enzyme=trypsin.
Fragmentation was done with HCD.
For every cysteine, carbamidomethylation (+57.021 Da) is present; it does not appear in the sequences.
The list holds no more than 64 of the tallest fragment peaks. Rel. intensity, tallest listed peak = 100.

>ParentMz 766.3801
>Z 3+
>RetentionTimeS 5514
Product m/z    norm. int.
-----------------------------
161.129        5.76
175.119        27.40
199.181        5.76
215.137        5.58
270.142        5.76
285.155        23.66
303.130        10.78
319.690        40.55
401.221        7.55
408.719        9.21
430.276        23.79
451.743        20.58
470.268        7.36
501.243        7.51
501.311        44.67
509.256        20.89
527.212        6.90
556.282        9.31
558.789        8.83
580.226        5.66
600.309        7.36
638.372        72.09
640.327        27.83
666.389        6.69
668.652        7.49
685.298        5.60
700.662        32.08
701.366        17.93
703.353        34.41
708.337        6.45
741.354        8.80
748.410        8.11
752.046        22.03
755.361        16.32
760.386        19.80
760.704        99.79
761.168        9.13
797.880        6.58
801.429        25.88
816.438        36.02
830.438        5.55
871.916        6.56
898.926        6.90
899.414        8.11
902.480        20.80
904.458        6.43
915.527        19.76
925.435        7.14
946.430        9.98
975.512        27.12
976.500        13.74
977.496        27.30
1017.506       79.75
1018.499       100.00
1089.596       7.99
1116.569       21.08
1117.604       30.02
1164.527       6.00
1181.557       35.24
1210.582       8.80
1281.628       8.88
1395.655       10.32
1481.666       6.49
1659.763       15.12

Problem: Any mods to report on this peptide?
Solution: Yes, the peptide carries carbamylation on the N-terminus.

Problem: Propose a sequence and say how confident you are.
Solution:
- (carb)-NRELFISDYVDTYHAAALR | 0.99

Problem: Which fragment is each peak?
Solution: 175.119 y1, 430.276 y4, 501.311 y5, 638.372 y6, 319.690 y6^2+, 801.429 y7, 401.221 y7^2+, 902.480 y8, 451.743 y8^2+, 1017.506 y9, 509.256 y9^2+, 1116.569 y10, 558.789 y10^2+, 640.327 y11^2+, 741.354 y13^2+, 556.282 b4, 703.353 b5, 816.438 b6, 408.719 b6^2+, 1018.499 b8, 1181.557 b9, 1395.655 b11, 1659.763 b13, 898.926 b14^2+, 501.243 b8-NH3^2+, 1164.527 b9-NH3, 925.435 b15-H2O^2+, 760.386 prec-H2O^3+, 760.704 prec-NH3^3+

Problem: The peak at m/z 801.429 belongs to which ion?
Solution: m/z 801.429 is labelled y7, which refers to the last 7 residues (YHAAALR), charge 1+.